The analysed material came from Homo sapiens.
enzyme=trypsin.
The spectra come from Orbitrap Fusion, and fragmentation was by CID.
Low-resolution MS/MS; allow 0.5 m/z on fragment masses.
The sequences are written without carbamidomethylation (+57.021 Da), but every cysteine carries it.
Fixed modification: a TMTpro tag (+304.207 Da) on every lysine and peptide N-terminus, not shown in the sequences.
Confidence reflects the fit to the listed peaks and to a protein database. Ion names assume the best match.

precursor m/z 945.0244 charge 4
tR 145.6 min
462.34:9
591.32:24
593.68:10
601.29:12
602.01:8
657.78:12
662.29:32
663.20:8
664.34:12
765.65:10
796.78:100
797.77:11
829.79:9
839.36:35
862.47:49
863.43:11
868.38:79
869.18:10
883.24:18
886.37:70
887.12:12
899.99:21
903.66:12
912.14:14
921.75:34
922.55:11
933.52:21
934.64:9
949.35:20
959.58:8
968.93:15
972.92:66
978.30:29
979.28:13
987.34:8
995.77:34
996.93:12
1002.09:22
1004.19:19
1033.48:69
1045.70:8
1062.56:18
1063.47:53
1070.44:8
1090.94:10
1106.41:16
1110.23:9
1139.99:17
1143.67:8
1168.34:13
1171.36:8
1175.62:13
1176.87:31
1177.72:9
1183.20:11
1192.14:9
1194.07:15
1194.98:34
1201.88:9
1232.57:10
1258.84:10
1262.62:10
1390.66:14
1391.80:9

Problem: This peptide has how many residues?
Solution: A total of 29 residues.

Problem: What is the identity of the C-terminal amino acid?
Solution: R, arginine.

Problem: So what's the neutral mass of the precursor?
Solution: The m/z less the proton mass (1.00728), all multiplied by 4, is 3776.068 Da.

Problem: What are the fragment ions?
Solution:
  462.34 y4+
  591.32 y5+
  662.29 y6+
  862.47 y8+
  933.52 y9+
  1062.56 y10+
  1175.62 y11+
  1262.62 y12+
  1390.66 y13+
  912.14 y14++
  1004.19 y16++
  1168.34 y19++
  959.58 b6+
  921.75 b14++
  978.30 b15++
  1045.70 y10-NH3+
  663.20 y6+ M+1
  863.43 y8+ M+1
  934.64 y9+ M+1
  1391.80 y13+ M+1

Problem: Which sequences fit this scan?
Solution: NVQALEIELQSQLALKQSLEASLAETEGR (firm, 99%)

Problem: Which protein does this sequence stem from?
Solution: Keratin, type I cytoskeletal 10 (KRT10, P13645), residues 371 to 399.

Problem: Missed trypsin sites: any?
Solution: 1 left uncut: after K16.

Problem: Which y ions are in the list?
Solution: y4, y5, y6, y8, y9, y10, y11, y12, y13, y14, y16 and y19.

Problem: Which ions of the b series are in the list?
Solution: b6, b14 and b15.